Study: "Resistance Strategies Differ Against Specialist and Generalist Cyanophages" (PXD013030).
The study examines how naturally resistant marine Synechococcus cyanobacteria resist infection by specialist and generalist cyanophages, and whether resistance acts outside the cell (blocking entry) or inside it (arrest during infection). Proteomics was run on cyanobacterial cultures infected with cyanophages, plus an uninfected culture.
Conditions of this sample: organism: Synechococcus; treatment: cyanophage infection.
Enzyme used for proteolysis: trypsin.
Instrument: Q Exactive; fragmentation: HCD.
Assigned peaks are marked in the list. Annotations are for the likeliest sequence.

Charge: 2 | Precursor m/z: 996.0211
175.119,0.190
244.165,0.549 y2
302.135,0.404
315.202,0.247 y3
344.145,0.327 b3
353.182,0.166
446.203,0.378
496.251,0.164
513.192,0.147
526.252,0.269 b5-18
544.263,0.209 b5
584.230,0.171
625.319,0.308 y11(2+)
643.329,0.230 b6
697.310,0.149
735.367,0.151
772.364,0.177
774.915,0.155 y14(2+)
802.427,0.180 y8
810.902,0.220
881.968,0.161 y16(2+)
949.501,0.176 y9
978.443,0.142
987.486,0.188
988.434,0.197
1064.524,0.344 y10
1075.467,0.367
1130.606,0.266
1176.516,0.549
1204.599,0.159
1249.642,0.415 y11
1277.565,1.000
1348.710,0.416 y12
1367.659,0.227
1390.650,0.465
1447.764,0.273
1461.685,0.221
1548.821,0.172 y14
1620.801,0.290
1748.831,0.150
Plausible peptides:
#1 VEDVTVVK(cam)DFGTSLEAPK, fairly confident, 90%
Elemental formula: C88H143N21O31; Calculated mass: 1990.0259 Da; Precursor mass error: +0.9 ppm; Cleavages seen: 11 of 17; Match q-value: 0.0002; Residues the ladder does not order: V1-E2, G11-E15, P17-K18